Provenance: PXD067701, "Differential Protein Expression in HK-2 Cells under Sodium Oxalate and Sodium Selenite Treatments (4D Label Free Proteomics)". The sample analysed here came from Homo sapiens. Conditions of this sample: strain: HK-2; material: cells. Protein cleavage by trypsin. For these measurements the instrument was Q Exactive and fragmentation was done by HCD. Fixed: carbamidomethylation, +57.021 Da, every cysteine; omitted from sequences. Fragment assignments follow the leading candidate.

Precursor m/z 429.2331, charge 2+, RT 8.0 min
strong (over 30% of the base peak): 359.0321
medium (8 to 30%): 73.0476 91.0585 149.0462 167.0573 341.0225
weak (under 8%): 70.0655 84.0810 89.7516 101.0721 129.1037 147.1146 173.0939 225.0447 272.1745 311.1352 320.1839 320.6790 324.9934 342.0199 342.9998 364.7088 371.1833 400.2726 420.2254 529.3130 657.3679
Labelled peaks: [(272.1745, "y2 +PR"), (400.2726, "y3 +K"), (529.3130, "y4 +E"), (657.3679, "y5 +Q"), (364.7088, "y6 2+ +A"), (320.1839, "y5-H2O 2+"), (320.6790, "y5-NH3 2+"), (311.1352, "b3-H2O"), (173.0939, "a2"), (420.2254, "parent-H2O 2+"), (70.0655, "Imm-P"), (84.0810, "Imm-K-NH3"), (101.0721, "Imm-Q")]
Sequence: EAQEKPR - 90%
Mods: none; Precursor mass error: +13.2 ppm; Intensity explained: 12%; Cleavages seen: 5 of 6; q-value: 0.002; Cleavage: one end was not made by the enzyme; Stretches of unproven order: P6-R7